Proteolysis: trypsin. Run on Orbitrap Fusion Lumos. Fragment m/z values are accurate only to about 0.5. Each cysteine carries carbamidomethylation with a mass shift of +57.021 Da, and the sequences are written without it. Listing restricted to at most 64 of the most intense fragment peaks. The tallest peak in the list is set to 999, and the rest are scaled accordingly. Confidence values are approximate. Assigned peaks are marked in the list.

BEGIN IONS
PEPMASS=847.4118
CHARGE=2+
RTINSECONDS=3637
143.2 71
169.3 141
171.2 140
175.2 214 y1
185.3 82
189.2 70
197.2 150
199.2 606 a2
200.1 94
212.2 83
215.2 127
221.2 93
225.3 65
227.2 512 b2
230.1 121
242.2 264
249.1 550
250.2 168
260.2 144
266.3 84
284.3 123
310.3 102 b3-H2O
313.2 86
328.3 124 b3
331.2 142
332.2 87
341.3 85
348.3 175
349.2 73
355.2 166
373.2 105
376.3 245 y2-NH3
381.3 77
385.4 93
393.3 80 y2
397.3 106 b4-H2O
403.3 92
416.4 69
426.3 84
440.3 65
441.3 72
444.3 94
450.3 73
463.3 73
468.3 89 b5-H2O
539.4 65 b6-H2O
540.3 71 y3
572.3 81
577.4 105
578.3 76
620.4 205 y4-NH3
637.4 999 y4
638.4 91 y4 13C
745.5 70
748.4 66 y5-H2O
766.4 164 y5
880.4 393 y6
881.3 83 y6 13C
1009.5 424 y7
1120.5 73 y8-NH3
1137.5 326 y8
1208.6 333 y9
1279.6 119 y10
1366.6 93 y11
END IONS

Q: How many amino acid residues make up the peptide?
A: 14 residues in total.

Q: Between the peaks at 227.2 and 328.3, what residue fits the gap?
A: The interval measures 101.1 and matches threonine (T), residue mass 101.0.

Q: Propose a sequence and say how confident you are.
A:
- LLTSAAQENEPFW[+31.9898]R - 90%

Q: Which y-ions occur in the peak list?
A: y1, y2, y3, y4, y5, y6, y7, y8, y9, y10 and y11.

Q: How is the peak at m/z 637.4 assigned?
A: For m/z 637.4, the assignment is y4: the last 4 residues (PFWR), charge 1+.

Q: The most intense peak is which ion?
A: m/z 637.4 is due to y4, that is, the last 4 residues (PFWR), charge 1+.